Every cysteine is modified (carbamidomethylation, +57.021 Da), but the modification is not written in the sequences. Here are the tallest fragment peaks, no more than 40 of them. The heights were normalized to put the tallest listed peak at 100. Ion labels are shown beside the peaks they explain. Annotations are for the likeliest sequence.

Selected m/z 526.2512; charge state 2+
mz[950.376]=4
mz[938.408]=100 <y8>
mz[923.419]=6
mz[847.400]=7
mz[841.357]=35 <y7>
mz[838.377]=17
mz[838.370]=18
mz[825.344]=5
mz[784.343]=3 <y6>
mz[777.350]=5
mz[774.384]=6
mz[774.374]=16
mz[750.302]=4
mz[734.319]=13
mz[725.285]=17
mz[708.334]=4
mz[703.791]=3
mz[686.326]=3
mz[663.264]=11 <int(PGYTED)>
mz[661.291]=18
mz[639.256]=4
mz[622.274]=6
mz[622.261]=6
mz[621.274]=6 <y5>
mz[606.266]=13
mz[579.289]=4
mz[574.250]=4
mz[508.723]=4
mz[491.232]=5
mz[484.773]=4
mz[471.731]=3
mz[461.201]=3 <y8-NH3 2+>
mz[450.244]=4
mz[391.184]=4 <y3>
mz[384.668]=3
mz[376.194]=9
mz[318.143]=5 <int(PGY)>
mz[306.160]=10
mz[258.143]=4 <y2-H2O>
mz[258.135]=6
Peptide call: IPGYTEDEK
P(correct): 0.99
Chemical formula: C46H70N10O18
Theoretical neutral mass: 1050.4870 Da
Precursor error: +0.8 ppm
Explained intensity: 42%
Bonds covered: 5 of 8
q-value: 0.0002
Taxon: Caulobacter vibrioides
Neutral mass: 1050.488 Da

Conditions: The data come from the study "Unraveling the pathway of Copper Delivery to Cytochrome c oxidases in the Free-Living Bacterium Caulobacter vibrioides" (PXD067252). Species: Caulobacter vibrioides NA1000. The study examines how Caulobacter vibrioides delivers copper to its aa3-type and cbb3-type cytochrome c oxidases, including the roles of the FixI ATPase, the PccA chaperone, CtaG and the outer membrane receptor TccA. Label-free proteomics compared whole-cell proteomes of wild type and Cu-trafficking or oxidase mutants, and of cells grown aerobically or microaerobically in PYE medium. Sample conditions: strain: NA1000; material: whole cells. enzyme=trypsin. Recorded on timsTOF Pro.